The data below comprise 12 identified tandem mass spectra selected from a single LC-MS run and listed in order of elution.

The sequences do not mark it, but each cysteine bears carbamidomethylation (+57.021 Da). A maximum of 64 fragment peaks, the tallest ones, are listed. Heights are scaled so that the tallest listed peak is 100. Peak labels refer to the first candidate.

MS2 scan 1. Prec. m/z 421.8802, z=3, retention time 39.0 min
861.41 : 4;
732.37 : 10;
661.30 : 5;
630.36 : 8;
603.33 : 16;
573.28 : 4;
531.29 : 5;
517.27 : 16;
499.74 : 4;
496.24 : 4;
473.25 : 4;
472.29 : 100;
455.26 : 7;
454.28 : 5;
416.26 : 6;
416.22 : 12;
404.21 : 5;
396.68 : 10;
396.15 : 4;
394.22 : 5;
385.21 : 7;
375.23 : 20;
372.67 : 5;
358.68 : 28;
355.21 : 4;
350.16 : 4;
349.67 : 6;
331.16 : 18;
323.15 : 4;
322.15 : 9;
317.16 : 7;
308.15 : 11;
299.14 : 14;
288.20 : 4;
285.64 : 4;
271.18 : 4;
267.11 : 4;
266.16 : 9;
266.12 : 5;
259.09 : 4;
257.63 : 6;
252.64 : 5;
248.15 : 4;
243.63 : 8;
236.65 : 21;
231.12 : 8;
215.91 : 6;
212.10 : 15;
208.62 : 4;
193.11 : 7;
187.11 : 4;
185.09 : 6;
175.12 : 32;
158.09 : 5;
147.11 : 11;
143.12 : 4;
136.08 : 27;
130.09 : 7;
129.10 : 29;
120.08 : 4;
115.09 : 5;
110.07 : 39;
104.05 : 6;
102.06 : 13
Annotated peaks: 102.06 = E immonium; 104.05 = M immonium; 110.07 = H immonium; 158.09 = y1-NH3; 175.12 = y1; 185.09 = internal PS; 193.11 = b3-H2O++; 236.65 = y4++; 248.15 = b2-H2O; 257.63 = b4-H2O++; 259.09 = internal EE; 266.16 = b2; 267.11 = internal HE; 271.18 = y2-NH3; 288.20 = y2; 322.15 = b5-H2O++; 331.16 = b5++; 375.23 = y3; 385.21 = b3-H2O; 396.15 = internal HEE; 396.68 = b6++; 454.28 = y4-H2O; 455.26 = y4-NH3; 472.29 = y4; 499.74 = y8++; 603.33 = y5; 661.30 = b5; 732.37 = y6; 861.41 = y7
Top hit: HKHEEMPSLR
Confidence: firm

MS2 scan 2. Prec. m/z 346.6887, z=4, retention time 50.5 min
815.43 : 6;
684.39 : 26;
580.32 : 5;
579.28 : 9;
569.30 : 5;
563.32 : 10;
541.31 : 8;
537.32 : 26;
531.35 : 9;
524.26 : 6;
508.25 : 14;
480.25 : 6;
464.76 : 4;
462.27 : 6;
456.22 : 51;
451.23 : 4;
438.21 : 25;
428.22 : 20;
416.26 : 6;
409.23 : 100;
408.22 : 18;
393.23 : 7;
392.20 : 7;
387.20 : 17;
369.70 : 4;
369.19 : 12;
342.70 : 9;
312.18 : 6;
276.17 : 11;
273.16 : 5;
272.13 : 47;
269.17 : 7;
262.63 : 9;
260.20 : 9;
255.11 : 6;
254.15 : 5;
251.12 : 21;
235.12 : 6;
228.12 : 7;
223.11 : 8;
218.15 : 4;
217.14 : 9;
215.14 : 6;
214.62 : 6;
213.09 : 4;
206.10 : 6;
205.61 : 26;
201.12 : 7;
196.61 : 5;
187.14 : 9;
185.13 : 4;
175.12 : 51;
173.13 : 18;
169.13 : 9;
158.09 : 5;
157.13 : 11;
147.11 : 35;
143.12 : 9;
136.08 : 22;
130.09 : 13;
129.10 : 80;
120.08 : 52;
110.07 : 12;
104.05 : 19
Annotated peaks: 104.05 = M immonium; 110.07 = H immonium; 120.08 = F immonium; 158.09 = y1-NH3; 173.13 = internal SI-CO; 175.12 = y1; 196.61 = y3-NH3++; 201.12 = internal SI; 213.09 = internal DP; 235.12 = internal PH; 255.11 = b2-NH3; 269.17 = y4++; 272.13 = b2; 276.17 = internal FK; 312.18 = y2; 342.70 = y5++; 369.19 = b3; 392.20 = y3-NH3; 408.22 = y6++; 409.23 = y3; 428.22 = a4; 438.21 = b4-H2O; 456.22 = b4; 464.76 = y7++; 537.32 = y4; 541.31 = a5; 569.30 = b5; 684.39 = y5; 815.43 = y6
Top hit: RDPSIMFKPHR
Confidence: firm

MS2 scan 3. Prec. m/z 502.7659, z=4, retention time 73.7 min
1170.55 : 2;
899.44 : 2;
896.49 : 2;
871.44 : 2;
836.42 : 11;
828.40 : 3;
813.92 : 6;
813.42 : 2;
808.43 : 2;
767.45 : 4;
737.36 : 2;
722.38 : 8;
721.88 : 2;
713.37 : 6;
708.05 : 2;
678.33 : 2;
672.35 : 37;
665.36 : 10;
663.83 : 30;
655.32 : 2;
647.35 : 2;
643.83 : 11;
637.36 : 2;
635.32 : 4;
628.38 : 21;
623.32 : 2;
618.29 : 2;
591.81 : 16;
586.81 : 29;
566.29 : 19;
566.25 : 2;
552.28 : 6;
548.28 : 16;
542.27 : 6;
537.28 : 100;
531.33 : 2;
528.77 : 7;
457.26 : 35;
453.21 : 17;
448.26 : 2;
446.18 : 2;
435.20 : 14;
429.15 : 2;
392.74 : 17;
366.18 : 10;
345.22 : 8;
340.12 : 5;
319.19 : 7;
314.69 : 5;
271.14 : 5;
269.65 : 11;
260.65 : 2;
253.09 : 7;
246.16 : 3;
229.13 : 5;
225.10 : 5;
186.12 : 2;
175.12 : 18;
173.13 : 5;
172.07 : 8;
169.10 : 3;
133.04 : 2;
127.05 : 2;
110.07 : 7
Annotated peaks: 110.07 = H immonium; 133.04 = C(cam) immonium; 172.07 = internal GN; 175.12 = y1; 225.10 = internal HS; 229.13 = y2-NH3; 246.16 = y2; 253.09 = internal DH; 271.14 = internal VGN; 314.69 = y6++; 340.12 = internal DHS; 345.22 = y3; 366.18 = b3; 392.74 = y7++; 435.20 = b4-H2O; 446.18 = internal CER; 448.26 = y8-H2O++; 453.21 = b4; 457.26 = y8++; 528.77 = y9-NH3++; 531.33 = y5; 537.28 = y9++; 548.28 = b5-H2O; 566.29 = b5; 586.81 = y10++; 628.38 = y6; 635.32 = y11-NH3++; 637.36 = a6; 643.83 = y11++; 647.35 = b6-H2O; 663.83 = y12-NH3++; 665.36 = b6; 672.35 = y12++; 713.37 = y13-NH3++; 721.88 = y13++; 722.38 = b7; 767.45 = y7-NH3; 808.43 = a8; 813.42 = y15-NH3++; 836.42 = b8; 896.49 = y8-NH3
Top hit: IDHSLVGNVCERPSVVAR
Confidence: firm

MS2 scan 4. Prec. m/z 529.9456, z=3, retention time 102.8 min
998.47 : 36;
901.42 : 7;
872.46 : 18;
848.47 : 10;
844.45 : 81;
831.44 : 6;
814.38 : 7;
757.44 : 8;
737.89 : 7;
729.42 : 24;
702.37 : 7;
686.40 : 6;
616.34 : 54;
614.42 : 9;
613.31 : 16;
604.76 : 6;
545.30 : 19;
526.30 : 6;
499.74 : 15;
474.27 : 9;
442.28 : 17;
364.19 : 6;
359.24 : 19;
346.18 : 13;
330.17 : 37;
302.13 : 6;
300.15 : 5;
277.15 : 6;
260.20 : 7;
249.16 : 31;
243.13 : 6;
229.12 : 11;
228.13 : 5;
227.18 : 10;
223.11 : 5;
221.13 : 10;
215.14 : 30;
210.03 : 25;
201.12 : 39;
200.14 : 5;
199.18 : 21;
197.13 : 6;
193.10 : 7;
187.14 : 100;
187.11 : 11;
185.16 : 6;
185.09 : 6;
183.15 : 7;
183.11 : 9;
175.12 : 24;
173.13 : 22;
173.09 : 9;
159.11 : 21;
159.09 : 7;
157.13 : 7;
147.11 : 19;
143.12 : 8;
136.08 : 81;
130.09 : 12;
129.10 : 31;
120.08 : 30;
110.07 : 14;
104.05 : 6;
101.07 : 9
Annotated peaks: 104.05 = M immonium; 110.07 = H immonium; 129.10 = y1-H2O; 130.09 = y1-NH3; 136.08 = Y immonium; 147.11 = y1; 249.16 = a2; 277.15 = b2; 346.18 = b3-H2O; 364.19 = b3; 499.74 = y9++; 613.31 = y5; 814.38 = y7; 901.42 = y8; 998.47 = y9
Top hit: IYSIIPSSNPMTHK
Confidence: firm

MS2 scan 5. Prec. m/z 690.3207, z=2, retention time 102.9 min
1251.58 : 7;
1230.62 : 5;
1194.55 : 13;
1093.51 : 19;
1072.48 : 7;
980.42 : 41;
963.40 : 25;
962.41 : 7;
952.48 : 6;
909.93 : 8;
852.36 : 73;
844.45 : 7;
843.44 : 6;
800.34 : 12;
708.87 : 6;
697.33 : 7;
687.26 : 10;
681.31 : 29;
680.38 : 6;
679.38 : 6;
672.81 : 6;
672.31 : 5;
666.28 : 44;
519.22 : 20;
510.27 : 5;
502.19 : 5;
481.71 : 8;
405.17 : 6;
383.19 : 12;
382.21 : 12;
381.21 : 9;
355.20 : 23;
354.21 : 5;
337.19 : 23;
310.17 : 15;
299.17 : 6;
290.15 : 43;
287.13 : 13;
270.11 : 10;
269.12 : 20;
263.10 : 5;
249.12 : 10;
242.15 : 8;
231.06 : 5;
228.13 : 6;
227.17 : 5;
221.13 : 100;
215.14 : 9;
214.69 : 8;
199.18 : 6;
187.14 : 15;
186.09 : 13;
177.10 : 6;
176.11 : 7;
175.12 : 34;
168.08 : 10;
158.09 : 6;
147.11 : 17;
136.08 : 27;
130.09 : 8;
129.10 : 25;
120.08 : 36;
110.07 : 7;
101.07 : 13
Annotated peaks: 101.07 = a1; 120.08 = F immonium; 158.09 = a2; 168.08 = b2-H2O; 175.12 = y1; 186.09 = b2; 187.14 = internal TI-CO; 215.14 = internal TI; 231.06 = internal DD; 242.15 = internal IQ; 269.12 = b3-H2O; 270.11 = b3-NH3; 287.13 = b3; 290.15 = y2; 382.21 = b4-H2O; 383.19 = b4-NH3; 405.17 = y3; 481.71 = y7-H2O++; 502.19 = y4-NH3; 510.27 = b5-H2O; 519.22 = y4; 666.28 = y5; 681.31 = precursor-H2O++; 697.33 = b6-NH3; 852.36 = y6; 962.41 = y7-H2O; 963.40 = y7-NH3; 980.42 = y7; 1072.48 = b9-H2O; 1093.51 = y8; 1194.55 = y9; 1251.58 = y10
Top hit: QGTIQWFNDDR
Confidence: firm

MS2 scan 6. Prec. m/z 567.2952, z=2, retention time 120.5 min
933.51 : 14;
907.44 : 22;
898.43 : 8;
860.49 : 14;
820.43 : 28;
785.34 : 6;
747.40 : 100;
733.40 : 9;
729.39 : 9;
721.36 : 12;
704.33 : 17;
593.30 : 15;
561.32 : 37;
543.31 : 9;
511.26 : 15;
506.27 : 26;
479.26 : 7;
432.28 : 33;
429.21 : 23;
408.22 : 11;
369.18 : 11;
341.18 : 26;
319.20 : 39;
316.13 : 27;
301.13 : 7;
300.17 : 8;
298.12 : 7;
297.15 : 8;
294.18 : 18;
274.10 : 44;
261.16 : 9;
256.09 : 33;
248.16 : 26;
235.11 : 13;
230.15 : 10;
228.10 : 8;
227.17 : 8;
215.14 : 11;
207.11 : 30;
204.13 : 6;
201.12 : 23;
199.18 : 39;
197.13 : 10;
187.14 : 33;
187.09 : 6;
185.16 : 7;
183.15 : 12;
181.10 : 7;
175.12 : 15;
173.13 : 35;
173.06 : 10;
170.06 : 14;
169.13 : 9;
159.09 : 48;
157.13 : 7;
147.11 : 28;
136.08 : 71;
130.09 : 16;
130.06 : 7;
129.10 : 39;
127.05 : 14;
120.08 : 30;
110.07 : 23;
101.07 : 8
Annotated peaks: 129.10 = y1-H2O; 130.09 = y1-NH3; 147.11 = y1; 159.09 = W immonium; 173.06 = b2; 230.15 = y2-H2O; 248.16 = y2; 256.09 = b3-H2O; 274.10 = b3; 319.20 = y3; 369.18 = b4-H2O; 429.21 = internal LWE; 432.28 = y4; 543.31 = y5-H2O; 561.32 = y5; 729.39 = y6-H2O; 747.40 = y6; 860.49 = y7
Top hit: GDTLWEIATK
Confidence: firm

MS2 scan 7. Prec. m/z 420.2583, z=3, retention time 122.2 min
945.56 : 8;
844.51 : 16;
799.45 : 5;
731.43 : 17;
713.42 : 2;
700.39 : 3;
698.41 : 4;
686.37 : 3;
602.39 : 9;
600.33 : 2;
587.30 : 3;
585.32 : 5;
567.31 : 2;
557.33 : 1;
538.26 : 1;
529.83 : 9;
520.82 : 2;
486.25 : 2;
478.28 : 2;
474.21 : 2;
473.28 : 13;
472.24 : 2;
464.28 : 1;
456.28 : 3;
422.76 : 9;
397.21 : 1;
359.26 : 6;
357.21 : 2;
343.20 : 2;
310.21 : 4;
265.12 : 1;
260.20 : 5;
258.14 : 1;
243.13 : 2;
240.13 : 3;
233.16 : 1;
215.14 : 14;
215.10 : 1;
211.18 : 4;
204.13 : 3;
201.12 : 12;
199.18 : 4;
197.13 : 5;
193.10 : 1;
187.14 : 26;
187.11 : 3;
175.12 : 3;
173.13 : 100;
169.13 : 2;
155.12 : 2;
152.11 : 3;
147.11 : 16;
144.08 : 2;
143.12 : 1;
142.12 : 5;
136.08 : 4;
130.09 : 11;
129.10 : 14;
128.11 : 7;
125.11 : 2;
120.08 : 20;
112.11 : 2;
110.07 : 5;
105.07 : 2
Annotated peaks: 129.10 = y1-H2O; 130.09 = y1-NH3; 147.11 = y1; 173.13 = a2; 187.11 = internal DV-CO; 187.14 = internal IT-CO; 197.13 = internal IT-H2O; 201.12 = b2; 215.10 = internal DV; 215.14 = internal IT; 240.13 = internal EK-H2O; 243.13 = internal LE; 258.14 = internal EK; 260.20 = y2; 343.20 = internal KDV; 357.21 = y6-H2O++; 359.26 = y3; 422.76 = y7++; 456.28 = y4-H2O; 464.28 = y8-H2O++; 472.24 = internal EKDV; 473.28 = y8++; 486.25 = internal LEKD; 520.82 = y9-H2O++; 529.83 = y9++; 602.39 = y5; 713.42 = y6-H2O; 731.43 = y6; 844.51 = y7; 945.56 = y8
Top hit: SIITLEKDVLK
Confidence: firm

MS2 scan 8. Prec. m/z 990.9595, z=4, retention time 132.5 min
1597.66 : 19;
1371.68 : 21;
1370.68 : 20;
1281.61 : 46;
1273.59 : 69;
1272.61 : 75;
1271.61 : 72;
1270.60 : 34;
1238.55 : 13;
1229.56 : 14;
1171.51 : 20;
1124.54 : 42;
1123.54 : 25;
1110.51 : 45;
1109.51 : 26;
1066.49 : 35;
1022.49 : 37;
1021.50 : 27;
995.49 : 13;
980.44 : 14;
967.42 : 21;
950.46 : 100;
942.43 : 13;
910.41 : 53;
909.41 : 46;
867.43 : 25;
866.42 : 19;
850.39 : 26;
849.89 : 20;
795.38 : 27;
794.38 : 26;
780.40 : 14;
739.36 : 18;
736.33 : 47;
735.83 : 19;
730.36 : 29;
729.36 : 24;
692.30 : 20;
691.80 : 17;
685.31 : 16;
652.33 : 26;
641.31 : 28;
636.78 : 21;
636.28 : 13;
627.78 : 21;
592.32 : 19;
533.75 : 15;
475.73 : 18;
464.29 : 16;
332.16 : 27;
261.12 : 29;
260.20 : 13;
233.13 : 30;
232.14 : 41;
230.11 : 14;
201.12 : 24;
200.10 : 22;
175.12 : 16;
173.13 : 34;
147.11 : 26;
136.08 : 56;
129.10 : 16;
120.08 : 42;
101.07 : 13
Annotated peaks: 120.08 = F immonium; 129.10 = y1-H2O; 136.08 = Y immonium; 147.11 = y1; 332.16 = internal PYA; 475.73 = y9++; 533.75 = b9++; 641.31 = y12++; 652.33 = y6; 685.31 = b12-H2O++; 739.36 = y7; 950.46 = y9; 967.42 = b8; 980.44 = b17++; 1021.50 = y10; 1066.49 = b9; 1109.51 = y20++; 1110.51 = b19++; 1229.56 = b10; 1281.61 = y12
Top hit: FHHISTDEVYGTLNETDLFTEETPYAPNSPYSASK
Confidence: good

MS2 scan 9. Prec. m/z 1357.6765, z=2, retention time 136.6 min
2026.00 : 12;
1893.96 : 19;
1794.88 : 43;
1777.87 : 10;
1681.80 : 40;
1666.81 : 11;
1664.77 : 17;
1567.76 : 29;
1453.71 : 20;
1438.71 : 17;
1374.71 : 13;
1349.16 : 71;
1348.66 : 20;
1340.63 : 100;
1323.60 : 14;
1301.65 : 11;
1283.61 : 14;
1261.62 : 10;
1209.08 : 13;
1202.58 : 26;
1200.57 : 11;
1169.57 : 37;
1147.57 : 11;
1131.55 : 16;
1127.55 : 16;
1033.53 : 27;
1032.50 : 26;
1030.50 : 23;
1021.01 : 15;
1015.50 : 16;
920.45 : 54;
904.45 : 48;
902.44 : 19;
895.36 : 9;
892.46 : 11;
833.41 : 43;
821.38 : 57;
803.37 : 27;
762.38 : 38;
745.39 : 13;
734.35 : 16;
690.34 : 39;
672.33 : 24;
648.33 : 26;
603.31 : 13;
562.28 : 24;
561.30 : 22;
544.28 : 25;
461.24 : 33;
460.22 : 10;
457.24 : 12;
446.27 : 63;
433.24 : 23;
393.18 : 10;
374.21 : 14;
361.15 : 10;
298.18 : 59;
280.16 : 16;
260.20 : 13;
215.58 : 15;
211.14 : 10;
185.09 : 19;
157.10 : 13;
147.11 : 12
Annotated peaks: 147.11 = y1; 157.10 = a2; 185.09 = b2; 211.14 = internal PL; 260.20 = y2; 280.16 = b3-H2O; 298.18 = b3; 361.15 = internal TQM; 374.21 = internal PLY; 393.18 = internal YTQ; 433.24 = a4; 460.22 = internal TQMV; 461.24 = b4; 544.28 = b5-H2O; 562.28 = b5; 603.31 = internal PLYTQ; 648.33 = y6-H2O; 672.33 = b6-H2O; 690.34 = b6; 734.35 = internal PLYTQM; 745.39 = y7-H2O; 803.37 = b7-H2O; 821.38 = b7; 892.46 = a8; 902.44 = b8-H2O; 920.45 = b8; 1033.53 = b9; 1127.55 = y21++; 1147.57 = b10; 1169.57 = y11; 1200.57 = y22-NH3++; 1209.08 = y22++; 1261.62 = b11; 1348.66 = precursor-H2O++; 1349.16 = precursor-NH3++; 1453.71 = y14; 1567.76 = y15; 1664.77 = y16-NH3; 1681.80 = y16; 1777.87 = y17-NH3; 1794.88 = y17; 1893.96 = y18
Top hit: SPLYTQMVLNNVGQYAATPGSDFLK
Confidence: firm

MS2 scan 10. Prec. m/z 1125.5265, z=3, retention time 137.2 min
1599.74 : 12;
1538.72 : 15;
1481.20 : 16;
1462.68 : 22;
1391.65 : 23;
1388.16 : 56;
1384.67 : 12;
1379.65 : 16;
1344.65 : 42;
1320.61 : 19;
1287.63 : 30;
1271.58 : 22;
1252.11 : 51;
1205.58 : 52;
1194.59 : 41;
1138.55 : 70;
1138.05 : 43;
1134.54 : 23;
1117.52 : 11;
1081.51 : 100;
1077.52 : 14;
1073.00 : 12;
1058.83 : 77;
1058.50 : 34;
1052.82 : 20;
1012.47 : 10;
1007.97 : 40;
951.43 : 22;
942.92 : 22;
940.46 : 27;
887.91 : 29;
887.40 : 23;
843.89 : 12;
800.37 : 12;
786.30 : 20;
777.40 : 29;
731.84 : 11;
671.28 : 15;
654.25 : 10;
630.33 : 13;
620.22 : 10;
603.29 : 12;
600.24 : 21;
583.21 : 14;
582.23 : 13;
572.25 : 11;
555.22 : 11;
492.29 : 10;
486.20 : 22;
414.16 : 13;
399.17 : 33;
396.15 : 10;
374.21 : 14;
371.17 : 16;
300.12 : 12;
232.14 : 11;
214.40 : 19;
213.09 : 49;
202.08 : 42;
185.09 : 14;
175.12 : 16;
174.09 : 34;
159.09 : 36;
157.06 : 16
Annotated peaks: 159.09 = W immonium; 174.09 = a2; 175.12 = y1; 185.09 = internal SP; 202.08 = b2; 213.09 = internal PD; 232.14 = y2; 300.12 = internal SPD; 374.21 = y4; 396.15 = b4-H2O; 399.17 = internal PDW; 414.16 = b4; 486.20 = internal SPDW; 572.25 = a5; 582.23 = b5-H2O; 583.21 = b5-NH3; 600.24 = b5; 603.29 = y11++; 630.33 = y6; 671.28 = internal PDWSNA; 731.84 = y14++; 777.40 = y7; 800.37 = y15++; 843.89 = y16++; 887.40 = y17++; 887.91 = y17++ isotope; 940.46 = y8; 942.92 = y18-NH3++; 951.43 = y18++; 1007.97 = y19++; 1058.50 = y29+++; 1058.83 = y29+++ isotope; 1073.00 = y20-NH3++; 1077.52 = y9; 1081.51 = y20++; 1117.52 = y10-NH3; 1134.54 = y10; 1138.05 = y21++; 1138.55 = y21++ isotope; 1194.59 = y22++; 1205.58 = y11; 1252.11 = y23++; 1287.63 = y24++; 1320.61 = y12; 1344.65 = y25++; 1379.65 = y26-NH3++; 1388.16 = y26++; 1391.65 = y13; 1462.68 = y14; 1481.20 = y27++; 1538.72 = y28++; 1599.74 = y15
Top hit: NSPDWSNADLIFLQSSHAADAGHYFQQAAGR
Confidence: firm

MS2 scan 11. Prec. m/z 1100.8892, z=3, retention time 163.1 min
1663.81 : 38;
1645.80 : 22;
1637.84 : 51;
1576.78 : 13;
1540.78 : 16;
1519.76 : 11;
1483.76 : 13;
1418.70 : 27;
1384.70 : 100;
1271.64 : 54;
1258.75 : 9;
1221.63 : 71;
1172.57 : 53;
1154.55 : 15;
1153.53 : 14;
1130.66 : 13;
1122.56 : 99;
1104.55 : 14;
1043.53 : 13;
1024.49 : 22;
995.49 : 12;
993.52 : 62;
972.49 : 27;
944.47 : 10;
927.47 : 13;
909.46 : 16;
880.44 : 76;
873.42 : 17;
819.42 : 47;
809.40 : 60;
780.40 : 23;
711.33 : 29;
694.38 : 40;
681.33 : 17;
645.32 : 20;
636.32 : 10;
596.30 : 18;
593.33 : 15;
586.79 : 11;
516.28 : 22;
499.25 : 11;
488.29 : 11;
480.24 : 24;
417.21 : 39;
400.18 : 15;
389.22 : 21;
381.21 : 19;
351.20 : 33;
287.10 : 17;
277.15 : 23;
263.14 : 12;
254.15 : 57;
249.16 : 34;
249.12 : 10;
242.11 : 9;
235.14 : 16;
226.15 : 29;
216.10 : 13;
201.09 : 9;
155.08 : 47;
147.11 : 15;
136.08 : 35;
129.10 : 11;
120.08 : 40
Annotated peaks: 120.08 = F immonium; 129.10 = y1-H2O; 136.08 = Y immonium; 147.11 = y1; 155.08 = internal PG; 201.09 = internal AE; 216.10 = internal SQ; 235.14 = internal VY-CO; 242.11 = internal GSP; 249.12 = internal FT; 249.16 = a2; 254.15 = internal PGV; 263.14 = internal VY; 277.15 = b2; 351.20 = y3; 417.21 = internal PGVY; 480.24 = y4; 516.28 = internal PGVYV; 586.79 = b10++; 593.33 = y5; 636.32 = b11++; 645.32 = internal PGVYVE; 681.33 = internal PFHVAE; 694.38 = y6; 809.40 = y7; 819.42 = y15++; 873.42 = b7; 880.44 = y8; 972.49 = b8; 993.52 = y9; 1043.53 = b9; 1104.55 = y10-H2O; 1122.56 = y10; 1172.57 = b10; 1221.63 = y11; 1271.64 = b11; 1384.70 = y12; 1418.70 = b12; 1483.76 = y13; 1519.76 = b13; 1540.78 = y14; 1576.78 = b14; 1637.84 = y15; 1645.80 = b15-H2O; 1663.81 = b15
Top hit: YLSQPFHVAEVFTGSPGVYVELADTLEGFK
Confidence: firm

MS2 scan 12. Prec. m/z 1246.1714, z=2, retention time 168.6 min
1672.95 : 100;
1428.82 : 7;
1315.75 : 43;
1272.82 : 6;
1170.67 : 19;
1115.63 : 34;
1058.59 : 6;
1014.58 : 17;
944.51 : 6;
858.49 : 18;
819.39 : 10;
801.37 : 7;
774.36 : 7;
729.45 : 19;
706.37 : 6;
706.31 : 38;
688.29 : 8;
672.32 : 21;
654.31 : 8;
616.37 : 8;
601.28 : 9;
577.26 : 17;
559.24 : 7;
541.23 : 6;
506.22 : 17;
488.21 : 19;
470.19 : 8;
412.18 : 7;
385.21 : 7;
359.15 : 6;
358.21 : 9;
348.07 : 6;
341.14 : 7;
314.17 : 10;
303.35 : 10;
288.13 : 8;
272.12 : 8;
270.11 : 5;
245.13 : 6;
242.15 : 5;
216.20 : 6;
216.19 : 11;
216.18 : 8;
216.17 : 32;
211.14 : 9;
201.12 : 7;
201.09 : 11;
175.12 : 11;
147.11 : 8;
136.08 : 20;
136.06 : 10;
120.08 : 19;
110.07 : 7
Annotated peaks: 120.08 = F immonium; 147.11 = y1; 201.09 = internal AE; 201.12 = internal IS; 211.14 = internal LP; 242.15 = internal LQ; 245.13 = internal PF; 272.12 = internal AEA; 288.13 = b3-H2O; 314.17 = internal AEL; 358.21 = internal LPF; 359.15 = internal SAEA; 488.21 = b5-H2O; 506.22 = b5; 577.26 = b6; 616.37 = y5; 688.29 = b7-H2O; 706.31 = b7; 729.45 = y6; 801.37 = b8-H2O; 819.39 = b8; 858.49 = y7; 1014.58 = y9; 1115.63 = y10; 1315.75 = y12; 1428.82 = y13; 1672.95 = y15
Top hit: AFSAEAELPFISITGVELLQLDK
Confidence: firm

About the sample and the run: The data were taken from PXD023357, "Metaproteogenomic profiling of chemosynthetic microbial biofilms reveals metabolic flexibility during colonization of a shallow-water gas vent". The sample: organism: microbial mat metagenome (Epsilon- and Gammaproteobacteria); material: filamentous microbial biofilm; setting: shallow-water marine gas vent, about 3 m depth; extract: total protein, Laemmli buffer and urea, in-gel trypsin digest; method: label-free nanoLC-MS/MS, C18, Q Exactive HF, data-dependent acquisition. enzyme=trypsin.